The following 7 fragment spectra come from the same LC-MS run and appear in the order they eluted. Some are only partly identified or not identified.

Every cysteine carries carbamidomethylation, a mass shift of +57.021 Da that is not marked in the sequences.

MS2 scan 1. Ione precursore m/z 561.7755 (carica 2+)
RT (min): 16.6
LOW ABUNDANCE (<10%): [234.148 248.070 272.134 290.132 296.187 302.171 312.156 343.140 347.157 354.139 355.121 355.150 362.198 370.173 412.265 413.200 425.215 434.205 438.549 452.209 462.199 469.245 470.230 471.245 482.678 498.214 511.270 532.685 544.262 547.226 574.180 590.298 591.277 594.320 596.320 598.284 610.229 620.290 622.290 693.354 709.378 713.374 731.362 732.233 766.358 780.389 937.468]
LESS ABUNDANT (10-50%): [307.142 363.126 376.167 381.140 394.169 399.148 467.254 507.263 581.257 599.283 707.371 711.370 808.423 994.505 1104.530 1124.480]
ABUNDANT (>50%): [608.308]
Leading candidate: QGETVTISCK, probability 99%
Monoisotopic mass: 1121.5387 Da
Bond coverage: 8 of 9
Residues the ladder does not order: C9-K10
Fragment matches: internal-SC (248.070); internal-TVT (302.171); y2 (307.142); y3-H2O (376.167); y3 (394.169); b4-NH3 (399.148); internal-TISC (462.199); y8++ (469.245); b5-NH3 (498.214); y4 (507.263); y5-H2O (590.298); y5-NH3 (591.277); b6-H2O (598.284); y5 (608.308); y6 (707.371); b7-H2O (711.370); y7 (808.423); y8 (937.468); y9 (994.505)

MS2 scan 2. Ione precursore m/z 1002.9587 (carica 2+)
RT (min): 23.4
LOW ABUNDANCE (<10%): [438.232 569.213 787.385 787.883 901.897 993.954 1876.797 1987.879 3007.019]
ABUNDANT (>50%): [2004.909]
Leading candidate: NMADHPCSIHPHGIAYGK, probability 30% / NMADHPCSLHPHGIAYGK, probability 30% / another sequence or form, probability 40%
Leucine and isoleucine cannot be told apart here.
Fragment matches for the leading candidate: y4 (438.232); b5 (569.213); y14++ (787.385); y14++ isotope (787.883); p-H2O++ (993.954); p (2004.909)

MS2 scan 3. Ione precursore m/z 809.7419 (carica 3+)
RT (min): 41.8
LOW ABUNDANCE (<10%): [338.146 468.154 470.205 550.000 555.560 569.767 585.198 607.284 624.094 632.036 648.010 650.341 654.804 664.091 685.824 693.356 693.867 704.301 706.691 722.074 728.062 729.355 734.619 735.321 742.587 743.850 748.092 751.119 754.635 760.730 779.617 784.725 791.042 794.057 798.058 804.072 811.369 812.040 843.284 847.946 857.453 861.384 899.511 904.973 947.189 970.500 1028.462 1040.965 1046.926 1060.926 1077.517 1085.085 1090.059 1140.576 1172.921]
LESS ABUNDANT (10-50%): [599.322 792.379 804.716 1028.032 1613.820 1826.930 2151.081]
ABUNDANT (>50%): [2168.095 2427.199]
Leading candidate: CVNNLNVDISTPNSQHVYKPK, probability 90%
Monoisotopic mass: 2426.2012 Da
Bond coverage: 8 of 20
Residues the ladder does not order: C1-V2, N6-V7, D8-I9, S10-T11, P12-S14, Q15-Y18, K19-K21
Fragment matches: y10++ (599.322); y12++ (693.356); p-NH3+++ (804.072); y15-H2O++ (847.946); y7 (899.511); y16-H2O++ (904.973); y17++ (970.500); b18++ (1028.462); y14 (1613.820); y16 (1826.930); y19-NH3 (2151.081); y19 (2168.095); p (2427.199)

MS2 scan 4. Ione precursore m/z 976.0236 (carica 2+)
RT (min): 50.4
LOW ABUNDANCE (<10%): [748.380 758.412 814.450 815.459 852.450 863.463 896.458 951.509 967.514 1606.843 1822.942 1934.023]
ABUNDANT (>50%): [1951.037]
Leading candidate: KPVAFTNEIHPVCLPTK, probability 90%
Monoisotopic mass: 1950.0397 Da
Bond coverage: 7 of 16
Residues the ladder does not order: V3-N7, E8-I9, P11-L14, T16-K17
Fragment matches: b7 (758.412); y7 (814.450); b15++ (852.450); y15++ (863.463); y8 (951.509); p-NH3++ (967.514); b14 (1606.843); y16 (1822.942); p (1951.037)

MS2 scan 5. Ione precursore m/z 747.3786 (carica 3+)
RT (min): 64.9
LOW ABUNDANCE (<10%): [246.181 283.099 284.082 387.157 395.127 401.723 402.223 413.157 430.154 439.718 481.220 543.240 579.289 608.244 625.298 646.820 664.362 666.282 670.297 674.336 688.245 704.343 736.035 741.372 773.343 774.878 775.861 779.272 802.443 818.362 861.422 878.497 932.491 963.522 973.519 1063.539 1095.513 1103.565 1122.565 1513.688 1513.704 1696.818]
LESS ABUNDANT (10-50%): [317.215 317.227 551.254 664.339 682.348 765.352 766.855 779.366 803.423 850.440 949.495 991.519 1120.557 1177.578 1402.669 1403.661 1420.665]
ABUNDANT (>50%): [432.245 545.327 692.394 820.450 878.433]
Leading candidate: NKELHQAQGNELEMDISRK, probability 90%
Monoisotopic mass: 2239.1015 Da
Bond coverage: 5 of 18
Residues the ladder does not order: K2-Q8, G9-N10, E13-K19
Fragment matches: y7++ (439.718); b11++ (625.298); p-H2O+++ (741.372); b7-H2O (803.423); y7-NH3 (861.422); y7 (878.433); b8 (949.495); y8-H2O (973.519); y8 (991.519); y18++ (1063.539); b10 (1120.557); y12-NH3 (1402.669); y12-NH3 isotope (1403.661)

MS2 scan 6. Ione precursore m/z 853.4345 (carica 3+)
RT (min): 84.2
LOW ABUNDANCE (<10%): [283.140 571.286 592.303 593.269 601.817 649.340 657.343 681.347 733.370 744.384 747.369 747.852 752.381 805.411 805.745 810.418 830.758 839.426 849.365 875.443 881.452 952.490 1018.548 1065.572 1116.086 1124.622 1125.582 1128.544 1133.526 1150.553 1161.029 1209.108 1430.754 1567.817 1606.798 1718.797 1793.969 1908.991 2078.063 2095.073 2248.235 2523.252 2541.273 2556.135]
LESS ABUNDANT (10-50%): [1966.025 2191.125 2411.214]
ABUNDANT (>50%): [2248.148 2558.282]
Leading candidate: FYGPQGDLLHLDHLAAFCGVSIK, probability 99%
Monoisotopic mass: 2557.2788 Da
Bond coverage: 13 of 22
Residues the ladder does not order: P4-Q5, L11-D12, F17-K23
Fragment matches: a2 (283.140); b5 (593.269); y11++ (601.817); b13++ (747.369); y7 (810.418); b15++ (839.426); y8 (881.452); y9 (952.490); y10 (1065.572); b10 (1128.544); y13 (1430.754); y14 (1567.817); b14 (1606.798); y16 (1793.969); y17 (1908.991); y18 (1966.025); y20 (2191.125); y21 (2248.148); y22 (2411.214); p (2558.282)

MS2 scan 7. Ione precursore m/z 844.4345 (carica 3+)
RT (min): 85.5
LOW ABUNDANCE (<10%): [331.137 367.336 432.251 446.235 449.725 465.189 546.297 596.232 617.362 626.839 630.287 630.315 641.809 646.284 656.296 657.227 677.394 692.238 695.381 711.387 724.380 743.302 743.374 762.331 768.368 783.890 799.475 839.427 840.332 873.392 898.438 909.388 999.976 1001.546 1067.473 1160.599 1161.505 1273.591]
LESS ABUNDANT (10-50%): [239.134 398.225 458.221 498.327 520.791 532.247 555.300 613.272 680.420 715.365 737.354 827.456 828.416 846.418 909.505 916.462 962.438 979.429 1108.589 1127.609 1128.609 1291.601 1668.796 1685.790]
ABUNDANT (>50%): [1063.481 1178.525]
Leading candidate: VITAITNNVNSLIDTDDDLDTLR, probability 90%
Monoisotopic mass: 2530.2762 Da
Bond coverage: 8 of 22
Residues the ladder does not order: V1-I5, T6-N8, V9-S11, L19-R23
Fragment matches: b5 (498.327); y9++ (532.247); y5 (617.362); y6-NH3 (715.365); y13-H2O++ (737.354); b8 (827.456); b9-NH3 (909.505); y8 (962.438); y9 (1063.481); b11 (1127.609); b11 isotope (1128.609); y10-NH3 (1161.505); y10 (1178.525); y11-H2O (1273.591); y11 (1291.601)

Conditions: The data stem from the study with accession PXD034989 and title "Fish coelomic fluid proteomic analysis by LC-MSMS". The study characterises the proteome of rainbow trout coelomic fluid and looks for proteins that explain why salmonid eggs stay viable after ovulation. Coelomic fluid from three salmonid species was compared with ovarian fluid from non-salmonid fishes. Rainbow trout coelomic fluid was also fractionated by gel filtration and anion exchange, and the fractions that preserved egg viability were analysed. Digestion enzyme: trypsin. Spectra were acquired on timsTOF Pro.